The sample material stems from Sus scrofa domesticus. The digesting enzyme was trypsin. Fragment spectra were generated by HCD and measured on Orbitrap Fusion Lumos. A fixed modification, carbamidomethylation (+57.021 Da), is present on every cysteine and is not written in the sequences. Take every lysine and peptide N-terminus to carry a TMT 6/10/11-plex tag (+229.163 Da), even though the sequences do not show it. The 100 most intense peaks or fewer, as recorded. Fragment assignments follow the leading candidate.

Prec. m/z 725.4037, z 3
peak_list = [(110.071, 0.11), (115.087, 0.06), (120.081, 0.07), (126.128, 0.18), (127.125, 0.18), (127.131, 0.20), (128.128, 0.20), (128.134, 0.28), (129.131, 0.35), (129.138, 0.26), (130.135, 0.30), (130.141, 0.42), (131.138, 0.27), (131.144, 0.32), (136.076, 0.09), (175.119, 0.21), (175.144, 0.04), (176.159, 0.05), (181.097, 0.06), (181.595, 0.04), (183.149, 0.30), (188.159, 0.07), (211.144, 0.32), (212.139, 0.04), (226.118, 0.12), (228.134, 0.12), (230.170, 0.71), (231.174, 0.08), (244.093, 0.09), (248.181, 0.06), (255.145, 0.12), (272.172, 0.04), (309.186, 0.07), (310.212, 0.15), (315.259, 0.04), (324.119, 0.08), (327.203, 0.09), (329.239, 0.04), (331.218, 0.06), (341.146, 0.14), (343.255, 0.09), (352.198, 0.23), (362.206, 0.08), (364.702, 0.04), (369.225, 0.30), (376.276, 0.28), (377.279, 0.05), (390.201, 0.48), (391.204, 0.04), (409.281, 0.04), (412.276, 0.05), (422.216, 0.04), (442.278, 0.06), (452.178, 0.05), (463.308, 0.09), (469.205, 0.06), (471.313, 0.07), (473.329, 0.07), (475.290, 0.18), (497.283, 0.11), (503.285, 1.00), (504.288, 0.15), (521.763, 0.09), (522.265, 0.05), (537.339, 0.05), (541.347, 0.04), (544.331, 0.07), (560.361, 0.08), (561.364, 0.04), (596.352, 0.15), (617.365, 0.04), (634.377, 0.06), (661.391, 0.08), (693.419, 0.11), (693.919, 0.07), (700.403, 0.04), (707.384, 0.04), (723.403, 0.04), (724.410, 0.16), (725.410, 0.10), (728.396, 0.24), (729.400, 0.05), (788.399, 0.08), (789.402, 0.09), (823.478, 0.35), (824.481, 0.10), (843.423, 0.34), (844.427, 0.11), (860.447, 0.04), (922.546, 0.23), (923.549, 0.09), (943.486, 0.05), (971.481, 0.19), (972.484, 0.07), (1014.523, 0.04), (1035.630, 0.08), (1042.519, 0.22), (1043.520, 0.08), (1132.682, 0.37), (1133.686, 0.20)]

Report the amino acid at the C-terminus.
Arginine, symbol R.

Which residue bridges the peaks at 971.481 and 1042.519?
The peaks are 71.038 apart, matching alanine (A) with residue mass 71.037.

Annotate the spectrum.
126.128 [tag reporter]; 127.125 [tag reporter]; 127.131 [tag reporter]; 128.128 [tag reporter]; 128.134 [tag reporter]; 129.131 [tag reporter]; 129.138 [tag reporter]; 130.135 [tag reporter]; 130.141 [tag reporter]; 131.138 [tag reporter]; 131.144 [tag reporter]; 175.119 [y1]; 183.149 [int(LP-CO)]; 211.144 [int(LP)]; 226.118 [int(PQ)]; 228.134 [int(VQ)]; 230.170 [whole tag]; 231.174 [whole tag M+1]; 244.093 [int(QD)]; 255.145 [y2-NH3]; 272.172 [y2]; 310.212 [int(PLV)]; 327.203 [int(VVQ)]; 341.146 [int(PQD)]; 352.198 [y3-NH3]; 362.206 [a1]; 369.225 [y3]; 390.201 [b1]; 391.204 [b1 M+1]; 409.281 [int(PLVV)]; 469.205 [int(PQDQ)]; 475.290 [a2]; 497.283 [y4]; 503.285 [b2]; 504.288 [b2 M+1]; 537.339 [int(PLVVQ)]; 596.352 [y5]; 700.403 [a4]; 707.384 [y6-NH3]; 728.396 [b4]; 729.400 [b4 M+1]; 823.478 [y7]; 824.481 [y7 M+1]; 843.423 [b5]; 844.427 [b5 M+1]; 922.546 [y8]; 923.549 [y8 M+1]; 943.486 [a6]; 971.481 [b6]; 972.484 [b6 M+1]; 1014.523 [a7]; 1035.630 [y9]; 1042.519 [b7]; 1043.520 [b7 M+1]; 1132.682 [y10]; 1133.686 [y10 M+1]

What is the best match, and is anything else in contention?
* CLPQDQAPLVVQVQPPR | high

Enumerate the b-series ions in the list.
b1, b2, b4, b5, b6 and b7.